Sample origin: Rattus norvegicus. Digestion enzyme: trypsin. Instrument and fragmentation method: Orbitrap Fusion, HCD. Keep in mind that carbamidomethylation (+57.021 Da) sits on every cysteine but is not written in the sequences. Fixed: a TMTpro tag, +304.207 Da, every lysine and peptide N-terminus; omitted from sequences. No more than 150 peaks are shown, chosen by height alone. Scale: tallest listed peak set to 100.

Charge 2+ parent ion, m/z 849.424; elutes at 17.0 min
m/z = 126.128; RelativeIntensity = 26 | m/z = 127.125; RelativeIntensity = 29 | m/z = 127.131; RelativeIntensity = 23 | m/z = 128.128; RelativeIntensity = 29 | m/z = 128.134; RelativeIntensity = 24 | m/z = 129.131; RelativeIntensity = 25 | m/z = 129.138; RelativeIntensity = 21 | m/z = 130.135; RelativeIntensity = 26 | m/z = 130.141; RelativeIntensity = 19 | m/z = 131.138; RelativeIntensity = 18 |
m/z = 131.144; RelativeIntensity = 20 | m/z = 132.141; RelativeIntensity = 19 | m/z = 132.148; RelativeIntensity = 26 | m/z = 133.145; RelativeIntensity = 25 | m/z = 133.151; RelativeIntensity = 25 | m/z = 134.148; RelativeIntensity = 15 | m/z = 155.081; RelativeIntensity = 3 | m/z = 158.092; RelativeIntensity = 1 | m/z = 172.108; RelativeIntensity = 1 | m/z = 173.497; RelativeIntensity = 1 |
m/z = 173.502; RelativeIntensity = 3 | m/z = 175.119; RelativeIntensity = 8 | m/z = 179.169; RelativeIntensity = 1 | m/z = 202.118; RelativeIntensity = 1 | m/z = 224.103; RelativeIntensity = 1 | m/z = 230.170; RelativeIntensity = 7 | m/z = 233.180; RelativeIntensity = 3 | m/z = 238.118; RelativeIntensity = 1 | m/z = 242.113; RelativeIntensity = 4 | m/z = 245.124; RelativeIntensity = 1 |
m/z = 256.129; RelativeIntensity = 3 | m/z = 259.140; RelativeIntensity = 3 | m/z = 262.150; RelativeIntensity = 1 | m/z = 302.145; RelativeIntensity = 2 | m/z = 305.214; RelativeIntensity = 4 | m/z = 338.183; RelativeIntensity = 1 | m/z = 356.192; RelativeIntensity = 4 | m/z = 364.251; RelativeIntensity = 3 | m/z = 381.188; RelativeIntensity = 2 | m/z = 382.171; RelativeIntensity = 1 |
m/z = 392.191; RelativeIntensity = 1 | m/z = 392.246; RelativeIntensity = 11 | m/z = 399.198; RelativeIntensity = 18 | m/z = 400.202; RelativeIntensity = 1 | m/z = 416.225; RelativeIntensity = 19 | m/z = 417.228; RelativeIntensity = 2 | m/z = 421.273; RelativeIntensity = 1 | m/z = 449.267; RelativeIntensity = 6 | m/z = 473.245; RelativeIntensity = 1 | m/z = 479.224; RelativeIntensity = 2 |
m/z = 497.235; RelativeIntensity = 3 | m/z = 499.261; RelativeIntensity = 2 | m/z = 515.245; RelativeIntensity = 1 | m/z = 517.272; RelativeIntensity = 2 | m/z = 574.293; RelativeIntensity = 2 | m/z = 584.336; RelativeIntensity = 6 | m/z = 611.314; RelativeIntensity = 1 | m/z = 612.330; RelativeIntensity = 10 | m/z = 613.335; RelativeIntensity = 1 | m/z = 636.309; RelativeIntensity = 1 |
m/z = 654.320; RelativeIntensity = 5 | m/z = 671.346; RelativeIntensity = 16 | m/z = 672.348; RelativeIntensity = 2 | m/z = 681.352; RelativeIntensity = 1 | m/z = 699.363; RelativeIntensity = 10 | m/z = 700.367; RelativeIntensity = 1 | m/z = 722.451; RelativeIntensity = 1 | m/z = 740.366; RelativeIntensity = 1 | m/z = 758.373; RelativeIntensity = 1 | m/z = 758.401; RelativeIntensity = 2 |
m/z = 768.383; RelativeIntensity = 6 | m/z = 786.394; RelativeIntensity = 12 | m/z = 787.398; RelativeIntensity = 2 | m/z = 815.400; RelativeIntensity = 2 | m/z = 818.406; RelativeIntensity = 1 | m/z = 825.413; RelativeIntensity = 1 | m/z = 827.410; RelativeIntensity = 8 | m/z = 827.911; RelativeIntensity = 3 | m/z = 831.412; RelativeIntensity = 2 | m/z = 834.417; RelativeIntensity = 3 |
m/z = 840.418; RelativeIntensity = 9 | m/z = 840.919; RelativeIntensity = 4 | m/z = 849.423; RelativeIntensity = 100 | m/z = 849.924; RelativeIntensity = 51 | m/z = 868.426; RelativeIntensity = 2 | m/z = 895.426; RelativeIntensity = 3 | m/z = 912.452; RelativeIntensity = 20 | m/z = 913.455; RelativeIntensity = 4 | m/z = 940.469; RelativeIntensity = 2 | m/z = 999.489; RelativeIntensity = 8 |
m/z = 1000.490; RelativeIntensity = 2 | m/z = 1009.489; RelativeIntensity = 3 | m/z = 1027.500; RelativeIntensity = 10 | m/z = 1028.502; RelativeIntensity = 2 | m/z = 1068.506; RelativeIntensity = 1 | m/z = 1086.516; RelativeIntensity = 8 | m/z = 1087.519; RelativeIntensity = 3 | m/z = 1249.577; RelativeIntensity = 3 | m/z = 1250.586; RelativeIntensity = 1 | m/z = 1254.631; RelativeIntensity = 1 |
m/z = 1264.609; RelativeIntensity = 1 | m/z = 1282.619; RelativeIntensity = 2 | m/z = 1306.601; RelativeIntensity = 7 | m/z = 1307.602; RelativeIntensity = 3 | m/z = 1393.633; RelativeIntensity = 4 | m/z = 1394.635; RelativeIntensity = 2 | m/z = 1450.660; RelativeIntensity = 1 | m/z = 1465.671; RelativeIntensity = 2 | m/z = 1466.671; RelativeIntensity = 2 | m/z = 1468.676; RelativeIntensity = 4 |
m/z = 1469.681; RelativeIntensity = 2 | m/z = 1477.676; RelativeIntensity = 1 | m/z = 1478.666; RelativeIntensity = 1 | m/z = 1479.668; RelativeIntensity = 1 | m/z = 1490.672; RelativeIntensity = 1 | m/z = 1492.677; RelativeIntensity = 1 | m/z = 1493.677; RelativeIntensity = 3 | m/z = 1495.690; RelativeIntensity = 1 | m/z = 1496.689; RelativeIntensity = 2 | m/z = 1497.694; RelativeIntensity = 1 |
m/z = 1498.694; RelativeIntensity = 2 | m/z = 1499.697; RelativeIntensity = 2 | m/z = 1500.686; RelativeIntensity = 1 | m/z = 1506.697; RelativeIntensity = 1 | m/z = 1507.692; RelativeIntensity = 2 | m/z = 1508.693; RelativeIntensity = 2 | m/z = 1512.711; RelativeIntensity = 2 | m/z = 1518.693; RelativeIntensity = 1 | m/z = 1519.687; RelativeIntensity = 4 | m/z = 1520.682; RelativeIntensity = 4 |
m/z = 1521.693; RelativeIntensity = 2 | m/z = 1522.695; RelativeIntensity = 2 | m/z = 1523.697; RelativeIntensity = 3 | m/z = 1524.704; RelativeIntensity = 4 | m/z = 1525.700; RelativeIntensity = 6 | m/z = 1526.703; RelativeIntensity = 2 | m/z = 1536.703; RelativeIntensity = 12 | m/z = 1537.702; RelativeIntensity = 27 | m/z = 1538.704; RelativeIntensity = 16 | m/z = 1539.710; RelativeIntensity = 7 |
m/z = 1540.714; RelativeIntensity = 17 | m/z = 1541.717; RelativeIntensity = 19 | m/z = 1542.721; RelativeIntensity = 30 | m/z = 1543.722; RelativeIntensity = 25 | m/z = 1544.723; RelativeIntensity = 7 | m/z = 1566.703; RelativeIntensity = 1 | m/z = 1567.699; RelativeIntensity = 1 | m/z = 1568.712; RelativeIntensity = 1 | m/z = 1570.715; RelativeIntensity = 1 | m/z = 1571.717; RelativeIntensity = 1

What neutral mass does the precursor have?
First m/z − 1.00728, then × 2: 1696.833 Da.

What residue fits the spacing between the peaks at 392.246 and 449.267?
The match is glycine (G): gap 57.021, residue mass 57.021.

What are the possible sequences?
1. SGYSSPGSPGTPGSR 99%

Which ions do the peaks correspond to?
849.423 is precursor++, 849.924 is precursor++ M+1, 128.128 is tag reporter, 127.125 is tag reporter, 126.128 is tag reporter, 132.148 is tag reporter, 130.135 is tag reporter, 129.131 is tag reporter, 133.151 is tag reporter, 133.145 is tag reporter, 128.134 is tag reporter, 127.131 is tag reporter, 129.138 is tag reporter, 912.452 is y10, 131.144 is tag reporter, 416.225 is y4, 130.141 is tag reporter, 132.141 is tag reporter, 399.198 is y4-NH3, 131.138 is tag reporter, 671.346 is y7, 134.148 is tag reporter, 786.394 is b5, 392.246 is b1, 1027.500 is b8, 612.330 is b3, 699.363 is b4, 840.418 is precursor-H2O++, 1086.516 is y12, 175.119 is y1, 999.489 is y11, 1306.601 is y14, 584.336 is a3, 768.383 is b5-H2O, 449.267 is b2, 654.320 is y7-NH3, 305.214 is intact tag, 242.113 is int. SPG, 840.919 is precursor-H2O++ M+1, 913.455 is y10 M+1, 1249.577 is y13, 1009.489 is b8-H2O, 895.426 is y10-NH3, 1307.602 is y14 M+1, 1087.519 is y12 M+1, 364.251 is a1, 497.235 is int. PGSPGT, 256.129 is int. PGT, 155.081 is int. PG, 787.398 is b5 M+1, 1000.490 is y11 M+1, 517.272 is y5, 758.401 is a5, 1028.502 is b8 M+1, 815.400 is y9, 940.469 is b7, 672.348 is y7 M+1, 574.293 is y6, 1282.619 is b11, 417.228 is y4 M+1, 302.145 is y3-NH3, 499.261 is y5-H2O, 613.335 is b3 M+1, 262.150 is y2, 681.352 is b4-H2O, 758.373 is y8, 400.202 is y4-NH3 M+1, 245.124 is y2-NH3, 1250.586 is y13 M+1, 238.118 is int. PGT-H2O, 700.367 is b4 M+1, 158.092 is y1-NH3, 421.273 is a2, 1254.631 is a11, 740.366 is y8-H2O, 224.103 is int. SPG-H2O, 1264.609 is b11-H2O, 1068.506 is y12-H2O

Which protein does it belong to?
Microtubule-associated protein tau (Mapt, P19332), residues 506 to 520; the same sequence is also encoded elsewhere (other genes: 1).